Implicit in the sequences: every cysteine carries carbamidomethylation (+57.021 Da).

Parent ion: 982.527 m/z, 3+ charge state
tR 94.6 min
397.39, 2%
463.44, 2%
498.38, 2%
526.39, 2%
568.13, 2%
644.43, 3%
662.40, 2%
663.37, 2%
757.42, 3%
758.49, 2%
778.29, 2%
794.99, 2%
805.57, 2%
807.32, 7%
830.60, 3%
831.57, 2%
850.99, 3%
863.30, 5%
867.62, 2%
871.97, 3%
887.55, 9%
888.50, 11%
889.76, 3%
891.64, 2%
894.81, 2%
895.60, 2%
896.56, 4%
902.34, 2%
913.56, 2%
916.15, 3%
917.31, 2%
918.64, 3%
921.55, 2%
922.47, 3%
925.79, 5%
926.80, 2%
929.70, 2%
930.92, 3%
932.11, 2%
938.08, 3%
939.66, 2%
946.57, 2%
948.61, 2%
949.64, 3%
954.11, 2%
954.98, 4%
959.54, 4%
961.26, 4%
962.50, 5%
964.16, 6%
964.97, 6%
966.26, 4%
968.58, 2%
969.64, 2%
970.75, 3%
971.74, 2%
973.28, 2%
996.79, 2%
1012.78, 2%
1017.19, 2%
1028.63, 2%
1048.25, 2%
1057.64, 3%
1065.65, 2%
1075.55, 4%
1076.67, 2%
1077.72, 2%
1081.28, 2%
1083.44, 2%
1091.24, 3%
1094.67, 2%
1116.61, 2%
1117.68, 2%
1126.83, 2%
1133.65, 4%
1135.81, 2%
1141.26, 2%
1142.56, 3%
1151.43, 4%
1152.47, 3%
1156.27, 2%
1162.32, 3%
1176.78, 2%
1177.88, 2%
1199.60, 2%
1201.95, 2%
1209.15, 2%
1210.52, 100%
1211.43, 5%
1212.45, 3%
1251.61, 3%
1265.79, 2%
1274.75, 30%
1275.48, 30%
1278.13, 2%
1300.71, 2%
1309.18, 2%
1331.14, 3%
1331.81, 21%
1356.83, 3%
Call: unassigned

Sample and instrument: Source organism: Mus musculus. Proteomic study of mouse soleus muscle under altered gravity (spaceflight, hypergravity and hindlimb unloading) to find gravity-responsive proteins linked to muscle and bone loss. Muscles from male C57BL/6J mice were analysed against matched controls, and soluble and insoluble protein fractions appear to have been measured separately. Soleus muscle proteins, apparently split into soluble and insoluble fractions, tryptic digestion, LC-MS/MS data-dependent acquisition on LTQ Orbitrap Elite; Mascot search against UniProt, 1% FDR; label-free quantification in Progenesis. The proteins underwent trypsin digestion. The mass spectrometer used was LTQ Orbitrap Elite, with CID as the fragmentation method. Low-resolution MS/MS; allow 0.5 m/z on fragment masses.